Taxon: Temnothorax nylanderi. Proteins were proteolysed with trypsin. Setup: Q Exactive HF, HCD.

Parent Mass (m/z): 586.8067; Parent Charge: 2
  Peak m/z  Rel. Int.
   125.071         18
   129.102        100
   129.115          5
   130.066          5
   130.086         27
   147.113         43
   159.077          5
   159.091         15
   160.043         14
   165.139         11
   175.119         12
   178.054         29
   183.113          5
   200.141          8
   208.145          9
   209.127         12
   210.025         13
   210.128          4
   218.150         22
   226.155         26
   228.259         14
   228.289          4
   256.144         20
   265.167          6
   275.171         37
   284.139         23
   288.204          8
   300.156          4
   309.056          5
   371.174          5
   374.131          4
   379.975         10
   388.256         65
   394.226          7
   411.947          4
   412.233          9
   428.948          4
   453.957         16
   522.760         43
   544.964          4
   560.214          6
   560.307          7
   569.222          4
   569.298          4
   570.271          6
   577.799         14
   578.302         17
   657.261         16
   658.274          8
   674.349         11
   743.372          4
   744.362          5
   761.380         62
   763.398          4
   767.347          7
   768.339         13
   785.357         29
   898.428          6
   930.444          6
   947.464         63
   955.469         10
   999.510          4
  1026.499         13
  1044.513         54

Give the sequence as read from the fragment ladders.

Precursor: m/z 586.8067; charge: 2+; neutral mass: 1171.599 Da.

Here is the y series, read from the C-terminus and starting from water plus a proton (19.018):
y1 147.113: +128.095 = K
y2 218.150: +71.037 = A
y3 275.171: +57.021 = G
y4 388.256: +113.085 = L/I
y6 560.307: +172.051 = perhaps D + G (order unknown)
y7 674.349: +114.042 = N
y8 761.380: +87.031 = S
y9 947.464: +186.084 = W
y10 1044.513: +97.049 = P
MH+ - last y ion: 128.09 = K

Starting from a proton (1.007), the b series reads from the N-terminus:
b2 226.155: +225.148 = perhaps K + P (order unknown)
b3 412.233: +186.078 = W
b 785.357: +373.124 = a gap of unknown composition
b 955.469: +170.112 = perhaps A + V, or G + L/I (order unknown)
b 1026.499: +71.030 = A
Whole peptide (MH+, less water) minus the last b ion: 128.10 = K

The steps fix KPWSN[172.051]LGAK, where a mass stands for residues that they leave open. I and L are not distinguished.

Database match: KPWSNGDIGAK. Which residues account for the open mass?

- GD: calculated 172.048, observed 172.051
Peptide mass: 1171.599 Da (calculated).

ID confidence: almost certain
Peaks accounted for:
m/z 129.102: y1-H2O
m/z 130.086: y1-NH3
m/z 147.113: y1
m/z 159.091: imm W
m/z 200.141: y2-H2O
m/z 208.145: b2-H2O
m/z 209.127: b2-NH3
m/z 218.150: y2
m/z 226.155: b2
m/z 256.144: internal-PW-CO
m/z 275.171: y3
m/z 284.139: internal-PW
m/z 371.174: internal-PWS
m/z 374.131: internal-SNGD
m/z 388.256: y4
m/z 394.226: b3-H2O
m/z 412.233: b3
m/z 522.760: y10²⁺
m/z 560.307: y6
m/z 577.799: parent-H2O²⁺
m/z 578.302: parent-NH3²⁺
m/z 657.261: internal-PWSNGD
m/z 674.349: y7
m/z 743.372: y8-H2O
m/z 744.362: y8-NH3
m/z 761.380: y8
m/z 767.347: b7-H2O
m/z 768.339: b7-NH3
m/z 785.357: b7
m/z 930.444: y9-NH3
m/z 947.464: y9
m/z 955.469: b9
m/z 1026.499: b10
m/z 1044.513: y10